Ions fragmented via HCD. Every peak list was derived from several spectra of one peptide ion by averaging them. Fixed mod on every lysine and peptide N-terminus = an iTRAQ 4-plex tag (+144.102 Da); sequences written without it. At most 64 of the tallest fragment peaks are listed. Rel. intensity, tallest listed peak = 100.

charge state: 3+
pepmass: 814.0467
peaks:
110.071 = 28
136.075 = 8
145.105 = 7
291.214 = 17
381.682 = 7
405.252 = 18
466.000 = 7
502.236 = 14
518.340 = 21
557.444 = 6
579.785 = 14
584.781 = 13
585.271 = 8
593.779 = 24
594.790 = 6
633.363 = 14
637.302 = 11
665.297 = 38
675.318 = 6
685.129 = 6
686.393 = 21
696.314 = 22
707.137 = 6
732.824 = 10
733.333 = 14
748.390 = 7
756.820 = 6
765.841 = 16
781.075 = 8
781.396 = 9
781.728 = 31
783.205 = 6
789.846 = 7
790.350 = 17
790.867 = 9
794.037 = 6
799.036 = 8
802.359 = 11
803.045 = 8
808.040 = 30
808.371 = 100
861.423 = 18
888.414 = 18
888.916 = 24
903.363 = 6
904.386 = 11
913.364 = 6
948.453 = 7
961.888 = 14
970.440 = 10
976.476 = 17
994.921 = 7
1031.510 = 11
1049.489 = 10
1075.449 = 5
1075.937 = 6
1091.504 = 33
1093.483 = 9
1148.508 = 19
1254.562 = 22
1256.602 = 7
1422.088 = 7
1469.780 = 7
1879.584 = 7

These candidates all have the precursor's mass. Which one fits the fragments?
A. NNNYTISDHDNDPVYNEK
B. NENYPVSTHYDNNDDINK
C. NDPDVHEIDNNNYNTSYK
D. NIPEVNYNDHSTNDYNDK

B, namely NENYPVSTHYDNNDDINK. The b and y ions that match come to 3 for A, 23 for B, 3 for C and 3 for D.

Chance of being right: 0.99
Marked peaks:
110.07	H immonium
136.08	Y immonium
145.11	cleaved tag
291.21	y1
405.25	y2
502.24	b3
518.34	y3
584.78	b9-H2O^2
585.27	b9-NH3^2
593.78	b9^2
633.36	y4
637.30	a4
665.30	b4
675.32	b10^2
696.31	y10^2
732.82	b11^2
733.33	b11^2 13C
748.39	y5
789.85	b12^2
790.35	y12^2
808.04	parent-H2O^3
808.37	parent-NH3^3
861.42	b6
888.41	y14^2
888.92	y14^2 13C
904.39	b14^2
948.45	b7
961.89	b15^2
976.48	y7
1049.49	b8
1075.45	b17^2
1075.94	b17^2 13C
1091.50	y8
1254.56	y9